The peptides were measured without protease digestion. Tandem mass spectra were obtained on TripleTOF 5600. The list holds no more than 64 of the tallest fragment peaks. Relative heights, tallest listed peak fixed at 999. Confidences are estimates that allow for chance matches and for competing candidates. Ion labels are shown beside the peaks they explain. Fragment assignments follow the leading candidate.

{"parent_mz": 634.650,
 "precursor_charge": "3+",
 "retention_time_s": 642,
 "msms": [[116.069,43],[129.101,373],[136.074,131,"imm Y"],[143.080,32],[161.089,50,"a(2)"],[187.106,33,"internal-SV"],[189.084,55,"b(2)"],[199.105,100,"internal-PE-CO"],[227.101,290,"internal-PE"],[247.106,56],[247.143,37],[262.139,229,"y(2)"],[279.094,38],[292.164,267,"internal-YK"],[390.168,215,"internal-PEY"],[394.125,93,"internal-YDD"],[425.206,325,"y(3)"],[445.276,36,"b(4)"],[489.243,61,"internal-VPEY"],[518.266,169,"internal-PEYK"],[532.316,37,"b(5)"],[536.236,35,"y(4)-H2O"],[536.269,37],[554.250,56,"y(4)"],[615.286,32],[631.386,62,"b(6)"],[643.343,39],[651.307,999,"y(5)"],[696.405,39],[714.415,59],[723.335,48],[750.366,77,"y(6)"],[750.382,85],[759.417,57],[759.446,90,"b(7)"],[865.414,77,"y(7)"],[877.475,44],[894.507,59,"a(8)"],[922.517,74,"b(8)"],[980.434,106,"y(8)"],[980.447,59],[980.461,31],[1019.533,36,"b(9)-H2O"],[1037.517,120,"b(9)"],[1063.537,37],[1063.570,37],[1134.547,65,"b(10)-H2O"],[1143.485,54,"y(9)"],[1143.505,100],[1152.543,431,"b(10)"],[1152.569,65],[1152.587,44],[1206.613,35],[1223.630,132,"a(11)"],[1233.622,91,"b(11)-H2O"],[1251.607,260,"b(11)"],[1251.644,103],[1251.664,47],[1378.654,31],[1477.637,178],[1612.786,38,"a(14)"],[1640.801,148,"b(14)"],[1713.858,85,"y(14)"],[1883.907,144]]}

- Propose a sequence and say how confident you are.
  #1 STKKSVQYDDVPEYKD - very strong, 99%

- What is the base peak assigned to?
  The ion y(5) gives the peak at m/z 651.307; it corresponds to the last 5 residues (PEYKD), charge 1+.

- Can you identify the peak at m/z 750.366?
  At m/z 750.366 the ion is y(6), which denotes the last 6 residues (VPEYKD), charge 1+.

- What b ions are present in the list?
  b2, b4, b5, b6, b7, b8, b9, b10, b11 and b14.